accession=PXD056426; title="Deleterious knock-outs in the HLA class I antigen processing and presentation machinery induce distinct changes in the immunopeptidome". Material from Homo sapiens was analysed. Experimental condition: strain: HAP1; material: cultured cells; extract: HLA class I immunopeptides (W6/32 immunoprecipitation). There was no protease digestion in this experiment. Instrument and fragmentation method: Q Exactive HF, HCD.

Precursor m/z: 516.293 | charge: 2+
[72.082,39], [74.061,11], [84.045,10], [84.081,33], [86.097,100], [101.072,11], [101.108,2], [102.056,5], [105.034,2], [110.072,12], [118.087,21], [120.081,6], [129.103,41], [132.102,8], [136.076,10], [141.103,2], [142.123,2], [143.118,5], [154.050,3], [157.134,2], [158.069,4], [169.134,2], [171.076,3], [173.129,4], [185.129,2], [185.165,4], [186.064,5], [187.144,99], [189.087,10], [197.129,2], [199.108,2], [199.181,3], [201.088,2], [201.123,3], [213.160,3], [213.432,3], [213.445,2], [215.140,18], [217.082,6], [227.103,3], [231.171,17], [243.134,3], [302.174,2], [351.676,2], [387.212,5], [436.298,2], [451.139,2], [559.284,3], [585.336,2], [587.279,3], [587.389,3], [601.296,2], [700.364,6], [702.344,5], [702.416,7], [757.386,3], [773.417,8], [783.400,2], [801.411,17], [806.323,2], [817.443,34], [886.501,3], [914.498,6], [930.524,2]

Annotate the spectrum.
immonium V at 72.082; a1 at 74.061; immonium L/I at 86.097; y1 at 118.087; internal TV-CO at 173.129; a2 at 187.144; b2-H2O at 197.129; internal TV at 201.123; y2-H2O at 213.160; b2 at 215.140; y2 at 231.171; a3 at 302.174; b6^2 at 351.676; y5 at 587.389; b5 at 601.296; b6 at 702.344; y6 at 702.416; a7 at 773.417; b7-H2O at 783.400; b7 at 801.411; y7 at 817.443; a8 at 886.501; b8 at 914.498; y8 at 930.524

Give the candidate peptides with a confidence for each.
TLDDRTVLV
Posterior probability: 0.99

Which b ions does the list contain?
b2, b5, b6, b7 and b8.

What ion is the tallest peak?
That peak, m/z 86.097, is immonium L/I: the immonium ion of leucine or isoleucine.